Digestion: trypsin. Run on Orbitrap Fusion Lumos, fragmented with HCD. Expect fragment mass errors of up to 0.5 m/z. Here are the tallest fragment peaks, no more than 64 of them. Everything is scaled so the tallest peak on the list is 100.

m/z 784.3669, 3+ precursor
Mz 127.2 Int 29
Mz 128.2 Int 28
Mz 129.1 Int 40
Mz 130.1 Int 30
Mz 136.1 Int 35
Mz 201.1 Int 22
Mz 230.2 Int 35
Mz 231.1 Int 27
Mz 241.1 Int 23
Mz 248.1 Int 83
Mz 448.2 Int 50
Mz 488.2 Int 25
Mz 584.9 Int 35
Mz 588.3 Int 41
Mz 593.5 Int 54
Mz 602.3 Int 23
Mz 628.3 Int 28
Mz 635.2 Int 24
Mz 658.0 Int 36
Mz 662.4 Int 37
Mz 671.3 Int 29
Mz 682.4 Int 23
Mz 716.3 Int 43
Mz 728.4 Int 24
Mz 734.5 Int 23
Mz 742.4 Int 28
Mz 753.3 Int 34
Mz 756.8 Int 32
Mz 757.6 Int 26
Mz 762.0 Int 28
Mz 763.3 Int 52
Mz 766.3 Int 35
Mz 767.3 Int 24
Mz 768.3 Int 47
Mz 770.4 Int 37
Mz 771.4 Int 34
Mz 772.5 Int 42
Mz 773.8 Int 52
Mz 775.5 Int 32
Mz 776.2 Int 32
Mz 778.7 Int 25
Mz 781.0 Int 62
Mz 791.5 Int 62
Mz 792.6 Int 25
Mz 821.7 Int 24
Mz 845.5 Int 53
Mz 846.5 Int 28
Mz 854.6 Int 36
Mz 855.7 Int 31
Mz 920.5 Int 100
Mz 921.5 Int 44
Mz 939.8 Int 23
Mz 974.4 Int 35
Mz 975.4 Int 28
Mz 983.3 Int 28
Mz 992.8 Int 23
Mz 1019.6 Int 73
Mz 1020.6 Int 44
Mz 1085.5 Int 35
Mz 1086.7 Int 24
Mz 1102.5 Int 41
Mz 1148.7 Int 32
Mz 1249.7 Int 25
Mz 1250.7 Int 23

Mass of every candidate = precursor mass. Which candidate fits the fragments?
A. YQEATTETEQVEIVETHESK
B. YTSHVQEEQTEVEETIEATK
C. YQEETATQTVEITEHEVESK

Best fit: B
Matched b and y ions stand at 2 for A, 15 for B and 2 for C.

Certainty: confident, 99%
Labelled peaks: y2 248.1, y4 448.2, y6 662.4, y7 791.5, y8 920.5, y9 1019.6, y10 1148.7, y11 1249.7, b5 588.3, b8 974.4, b9 1102.5, b10²⁺ 602.3, b13²⁺ 781.0, b14²⁺ 845.5, y1-H2O 129.1, b12²⁺ or b6 716.3, b9-NH3 or y19-H2O²⁺ 1085.5, prec-H2O³⁺ 778.7, imm Y 136.1, y7 isotope 792.6, y8 isotope 921.5, y9 isotope 1020.6, y11 isotope 1250.7